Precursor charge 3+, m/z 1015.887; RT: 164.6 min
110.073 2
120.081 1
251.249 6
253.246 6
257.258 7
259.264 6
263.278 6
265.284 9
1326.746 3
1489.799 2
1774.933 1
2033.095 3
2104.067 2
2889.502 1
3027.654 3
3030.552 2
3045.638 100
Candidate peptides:
* [TMTpro]-SINPLGGFVHYGEVTNDFVMLK[TMTpro] (0.60)
Peaks accounted for: imm H 110.073 | imm F 120.081 | b10+ 1326.746 | b11+ 1489.799 | b14+ 1774.933 | p+ 3045.638

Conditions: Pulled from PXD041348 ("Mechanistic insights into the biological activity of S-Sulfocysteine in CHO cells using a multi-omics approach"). The sample was prepared from Cricetulus griseus. Sample conditions: run type: fraction series; strain: CHO-K1 GS; material: cells; extract: tryptic peptides, high pH reversed-phase fraction; fraction: fraction 4. The protease here was trypsin. Acquired on timsTOF Pro.